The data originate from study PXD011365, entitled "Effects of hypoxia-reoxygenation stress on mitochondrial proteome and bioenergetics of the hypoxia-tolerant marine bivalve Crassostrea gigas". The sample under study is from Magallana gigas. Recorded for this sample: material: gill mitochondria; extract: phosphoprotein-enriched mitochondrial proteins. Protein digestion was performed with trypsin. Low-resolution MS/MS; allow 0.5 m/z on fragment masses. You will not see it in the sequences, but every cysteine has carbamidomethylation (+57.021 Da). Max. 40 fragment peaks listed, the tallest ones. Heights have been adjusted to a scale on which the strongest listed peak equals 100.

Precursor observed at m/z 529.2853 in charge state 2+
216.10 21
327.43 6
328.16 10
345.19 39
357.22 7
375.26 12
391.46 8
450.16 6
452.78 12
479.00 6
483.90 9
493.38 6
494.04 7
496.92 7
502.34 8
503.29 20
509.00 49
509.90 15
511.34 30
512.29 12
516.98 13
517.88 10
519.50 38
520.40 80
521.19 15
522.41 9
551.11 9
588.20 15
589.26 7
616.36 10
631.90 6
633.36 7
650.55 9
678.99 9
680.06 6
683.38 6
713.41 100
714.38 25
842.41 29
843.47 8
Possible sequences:
#1 TNEPLGATVR (prob. 99%)
PTMs: none; Formula: C44H76N14O16; Calculated monoisotopic mass: 1056.5564 Da; Precursor mass error: -0.3 ppm; Bonds covered: 6 of 9; Precursor neutral mass: 1056.556 Da; Order taken from the database: G6-A7, T8-R10
What each peak is: 713.41: y7, 520.40: prec-H2O 2+, 345.19: b3, 842.41: y8, 714.38: y7 iso1, 216.10: b2, 503.29: y5, 375.26: y3, 328.16: b3-NH3, 616.36: y6, 843.47: y8 iso1, 479.00: y9 2+, 683.38: b7